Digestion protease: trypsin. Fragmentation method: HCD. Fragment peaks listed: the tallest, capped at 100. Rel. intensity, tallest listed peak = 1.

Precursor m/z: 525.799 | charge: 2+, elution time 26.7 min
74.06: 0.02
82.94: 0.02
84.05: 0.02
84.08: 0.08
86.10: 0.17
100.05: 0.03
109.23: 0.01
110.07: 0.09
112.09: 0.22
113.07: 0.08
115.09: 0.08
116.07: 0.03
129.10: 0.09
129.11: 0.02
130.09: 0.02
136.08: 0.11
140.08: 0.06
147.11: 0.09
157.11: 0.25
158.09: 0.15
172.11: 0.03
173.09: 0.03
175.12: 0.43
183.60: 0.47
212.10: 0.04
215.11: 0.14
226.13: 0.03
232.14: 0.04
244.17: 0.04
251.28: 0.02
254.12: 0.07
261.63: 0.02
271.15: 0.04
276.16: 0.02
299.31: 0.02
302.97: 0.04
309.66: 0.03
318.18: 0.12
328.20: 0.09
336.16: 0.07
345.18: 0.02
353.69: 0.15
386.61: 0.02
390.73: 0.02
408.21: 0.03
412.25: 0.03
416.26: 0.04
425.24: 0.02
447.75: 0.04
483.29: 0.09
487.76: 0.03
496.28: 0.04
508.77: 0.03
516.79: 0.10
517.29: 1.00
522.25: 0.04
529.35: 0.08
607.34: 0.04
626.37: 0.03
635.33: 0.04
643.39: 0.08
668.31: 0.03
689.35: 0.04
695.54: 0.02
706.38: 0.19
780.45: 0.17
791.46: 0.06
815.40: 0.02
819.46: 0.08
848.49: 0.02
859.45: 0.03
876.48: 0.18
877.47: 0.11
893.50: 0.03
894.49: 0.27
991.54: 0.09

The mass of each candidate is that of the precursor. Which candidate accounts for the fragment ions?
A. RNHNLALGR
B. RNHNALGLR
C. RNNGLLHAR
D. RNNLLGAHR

It is A, RNHNLALGR.

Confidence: very strong
Annotated peaks: imm(L/I) at 86.10, imm(H) at 110.07, imm(R-NH3) at 112.09, a1 at 129.11, y1-H2O at 157.11, y1-NH3 at 158.09, y1 at 175.12, y2-NH3 at 215.11, y2 at 232.14, b2-NH3 at 254.12, b4^2 at 261.63, b2 at 271.15, b5-NH3^2 at 309.66, b5^2 at 318.18, y3-NH3 at 328.20, b6-NH3^2 at 345.18, b6^2 at 353.69, y7^2 at 390.73, b3 at 408.21, NLAL internal at 412.25, y4 at 416.26, y8^2 at 447.75, p-H2O^2 at 516.79, p-NH3^2 at 517.29, b4 at 522.25, y5 at 529.35, a5 at 607.34, y6-NH3 at 626.37, b5 at 635.33, y6 at 643.39, b6-NH3 at 689.35, b6 at 706.38, y7 at 780.45, a7 at 791.46, b7 at 819.46, a8 at 848.49, b8-NH3 at 859.45, b8 at 876.48, y8-NH3 at 877.47, y8 at 894.49